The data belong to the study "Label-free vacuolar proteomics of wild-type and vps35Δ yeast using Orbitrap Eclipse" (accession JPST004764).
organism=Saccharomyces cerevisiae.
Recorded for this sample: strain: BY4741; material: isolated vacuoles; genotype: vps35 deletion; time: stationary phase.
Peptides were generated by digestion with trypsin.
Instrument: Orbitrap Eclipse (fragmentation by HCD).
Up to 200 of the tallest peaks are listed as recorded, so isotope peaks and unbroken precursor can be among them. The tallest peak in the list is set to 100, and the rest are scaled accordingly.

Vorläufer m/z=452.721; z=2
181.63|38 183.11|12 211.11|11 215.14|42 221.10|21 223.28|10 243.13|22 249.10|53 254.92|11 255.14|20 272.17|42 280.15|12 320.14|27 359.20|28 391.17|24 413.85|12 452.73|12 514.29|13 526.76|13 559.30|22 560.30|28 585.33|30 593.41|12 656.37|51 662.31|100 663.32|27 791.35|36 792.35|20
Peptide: IETSDSPR
Reliability: highly likely, 95%
Mods: none
Elemental formula: C36H61N11O16
Calculated monoisotopic mass: 903.4298 Da
Share of listed intensity explained: 45%
Protein match: Protein BNI4 (BNI4, P53858)
Protein positions: 359-366
Organism: Saccharomyces cerevisiae
Precursor neutral mass: 903.427 Da
Interpreted peaks:
215.14,a2
243.13,b2
255.14,y2-NH3
272.17,y2
359.20,y3
662.31,y6
663.32,y6+i
791.35,y7
792.35,y7+i